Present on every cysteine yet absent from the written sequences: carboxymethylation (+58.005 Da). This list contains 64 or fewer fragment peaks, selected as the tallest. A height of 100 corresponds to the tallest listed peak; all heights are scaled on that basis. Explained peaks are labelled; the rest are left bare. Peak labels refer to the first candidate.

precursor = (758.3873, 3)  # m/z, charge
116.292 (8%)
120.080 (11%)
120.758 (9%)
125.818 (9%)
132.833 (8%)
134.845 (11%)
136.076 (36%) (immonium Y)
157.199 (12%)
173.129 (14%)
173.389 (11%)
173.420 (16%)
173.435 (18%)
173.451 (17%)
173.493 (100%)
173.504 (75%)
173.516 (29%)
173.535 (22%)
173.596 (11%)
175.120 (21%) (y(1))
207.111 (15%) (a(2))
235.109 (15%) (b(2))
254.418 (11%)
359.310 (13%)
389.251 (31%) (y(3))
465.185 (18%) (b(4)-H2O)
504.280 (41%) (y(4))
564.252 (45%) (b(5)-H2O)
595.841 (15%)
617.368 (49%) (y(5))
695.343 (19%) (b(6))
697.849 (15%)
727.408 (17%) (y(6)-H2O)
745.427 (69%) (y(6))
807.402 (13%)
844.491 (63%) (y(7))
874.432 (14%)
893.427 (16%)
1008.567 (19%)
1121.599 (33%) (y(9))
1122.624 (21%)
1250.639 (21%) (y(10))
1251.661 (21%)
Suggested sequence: AYM(ox)TVLQSIENYVQIDITR
Posterior probability: 99%
Mods: oxidation on M3
Elemental formula: C100H161N25O33S
Error: -0.4 ppm
Matched intensity: 48%
Cleavages seen: 10 of 18
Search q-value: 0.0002
Taxon: Homo sapiens

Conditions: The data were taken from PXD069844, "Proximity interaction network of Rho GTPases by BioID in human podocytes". Sample from Homo sapiens. Experimental condition: material: immortalized podocytes, streptavidin pulldown; treatment: BioID bait Rac1; genotype: nucleotide-free mutant. Proteins were proteolysed with trypsin. Note that the instrument was Orbitrap Fusion.